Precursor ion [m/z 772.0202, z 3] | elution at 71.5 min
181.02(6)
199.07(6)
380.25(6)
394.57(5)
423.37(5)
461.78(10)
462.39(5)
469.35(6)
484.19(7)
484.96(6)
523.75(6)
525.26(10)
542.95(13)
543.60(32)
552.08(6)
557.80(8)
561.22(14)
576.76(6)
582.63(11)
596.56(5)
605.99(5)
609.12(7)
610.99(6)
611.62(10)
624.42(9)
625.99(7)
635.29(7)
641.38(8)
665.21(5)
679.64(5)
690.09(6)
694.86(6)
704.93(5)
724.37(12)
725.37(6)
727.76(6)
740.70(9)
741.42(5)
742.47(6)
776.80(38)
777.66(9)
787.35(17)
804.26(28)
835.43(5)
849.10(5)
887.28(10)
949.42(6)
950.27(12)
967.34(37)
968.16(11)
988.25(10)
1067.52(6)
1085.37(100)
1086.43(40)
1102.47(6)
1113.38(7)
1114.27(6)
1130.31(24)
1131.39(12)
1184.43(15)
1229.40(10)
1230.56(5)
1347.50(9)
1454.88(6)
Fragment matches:
484.19,b7++
543.60,y9++
561.22,y5
665.21,y11-H2O++
724.37,y6
725.37,y6 iso1
787.35,b12-NH3++ or b12-H2O++
804.26,b6
887.28,y7
950.27,b7-NH3
967.34,b7
968.16,b7 iso1
988.25,y8
1085.37,y9
1086.43,y9 iso1
1113.38,b8-NH3
1114.27,b8-NH3 iso1
1130.31,b8
1131.39,b8 iso1
1184.43,y10
1229.40,b9
1230.56,b9 iso1
1347.50,y11
Candidate: QHNFNYYYVPTYYVEGEK
Match confidence: 0.99
Modifications: none | Molecular formula: C110H144N24O32 | Monoisotopic mass: 2313.0378 Da | Share of listed intensity explained: 58% | Cleavages seen: 8 of 17 | Neutral mass: 2313.039 Da

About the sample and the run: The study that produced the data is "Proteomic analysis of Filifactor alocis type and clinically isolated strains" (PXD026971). Organism: Filifactor alocis. Cleavage enzyme: trypsin. The instrument was Orbitrap Fusion, and the fragmentation method was HCD. The fragment scans are low resolution (about ±0.5 m/z).